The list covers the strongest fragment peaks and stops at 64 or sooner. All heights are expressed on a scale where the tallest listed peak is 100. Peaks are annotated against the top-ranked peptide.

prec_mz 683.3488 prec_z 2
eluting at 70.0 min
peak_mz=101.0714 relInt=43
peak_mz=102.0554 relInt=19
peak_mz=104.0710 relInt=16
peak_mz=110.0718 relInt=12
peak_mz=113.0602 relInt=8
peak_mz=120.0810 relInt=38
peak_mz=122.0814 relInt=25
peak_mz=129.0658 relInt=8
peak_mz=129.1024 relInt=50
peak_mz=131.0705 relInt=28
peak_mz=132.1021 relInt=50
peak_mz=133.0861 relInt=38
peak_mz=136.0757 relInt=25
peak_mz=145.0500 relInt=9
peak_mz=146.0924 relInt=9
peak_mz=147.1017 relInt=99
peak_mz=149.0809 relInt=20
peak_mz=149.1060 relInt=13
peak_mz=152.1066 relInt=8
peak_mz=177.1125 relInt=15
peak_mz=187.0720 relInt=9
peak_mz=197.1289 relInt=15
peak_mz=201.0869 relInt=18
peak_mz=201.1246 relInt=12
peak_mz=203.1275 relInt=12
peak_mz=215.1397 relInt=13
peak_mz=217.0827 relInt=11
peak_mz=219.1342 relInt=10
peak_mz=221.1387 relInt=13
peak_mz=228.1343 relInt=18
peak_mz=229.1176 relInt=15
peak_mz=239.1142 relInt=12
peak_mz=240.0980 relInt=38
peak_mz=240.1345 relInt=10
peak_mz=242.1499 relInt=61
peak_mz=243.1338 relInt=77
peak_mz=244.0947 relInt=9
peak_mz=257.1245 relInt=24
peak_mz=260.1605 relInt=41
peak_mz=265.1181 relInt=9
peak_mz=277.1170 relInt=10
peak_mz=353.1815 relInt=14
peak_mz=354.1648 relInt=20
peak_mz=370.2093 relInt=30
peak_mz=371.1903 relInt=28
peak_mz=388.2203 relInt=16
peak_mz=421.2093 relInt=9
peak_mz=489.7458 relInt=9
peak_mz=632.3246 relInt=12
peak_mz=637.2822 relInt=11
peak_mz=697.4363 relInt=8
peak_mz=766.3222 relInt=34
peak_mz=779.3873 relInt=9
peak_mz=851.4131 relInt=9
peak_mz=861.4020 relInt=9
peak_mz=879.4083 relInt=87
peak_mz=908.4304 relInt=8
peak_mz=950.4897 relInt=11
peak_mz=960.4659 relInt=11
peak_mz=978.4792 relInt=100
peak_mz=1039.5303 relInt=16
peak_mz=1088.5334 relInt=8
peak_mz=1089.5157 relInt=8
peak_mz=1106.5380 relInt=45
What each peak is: {"132.1021": "y1", "260.1605": "y2", "388.2203": "y3", "421.2093": "b3", "637.2822": "b5", "766.3222": "b6", "879.4083": "b7", "978.4792": "b8", "489.7458": "b8++", "1106.5380": "b9", "242.1499": "y2-H2O", "243.1338": "y2-NH3", "370.2093": "y3-H2O", "371.1903": "y3-NH3", "240.1345": "b2-H2O", "861.4020": "b7-H2O", "960.4659": "b8-H2O", "1088.5334": "b9-H2O", "1089.5157": "b9-NH3", "851.4131": "a7", "950.4897": "a8", "101.0714": "Q immonium", "102.0554": "E immonium", "136.0757": "Y immonium"}
Assignment: KEYSEELVQQL (near certain)
Share of listed intensity explained: 51%
Protein: Fasciculation and elongation protein zeta-2 (FEZ2, Q9UHY8)
Protein's organism: Homo sapiens
Order taken from the database: K1-Y3, S4-E5

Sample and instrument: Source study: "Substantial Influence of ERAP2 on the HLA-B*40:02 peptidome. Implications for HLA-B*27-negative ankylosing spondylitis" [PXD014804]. Species of origin: Homo sapiens. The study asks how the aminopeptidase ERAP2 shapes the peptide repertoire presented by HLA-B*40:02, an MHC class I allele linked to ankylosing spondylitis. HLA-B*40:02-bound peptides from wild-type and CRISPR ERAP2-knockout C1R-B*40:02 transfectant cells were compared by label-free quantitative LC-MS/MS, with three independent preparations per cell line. The sample: strain: HMy2.C1R transfected with HLA-B*40:02; material: B lymphoblastoid cells; extract: HLA class I-bound peptides (W6/32 immunoaffinity, acid elution). No protease was added before measurement. Acquisition details: instrument Q Exactive, fragmentation HCD.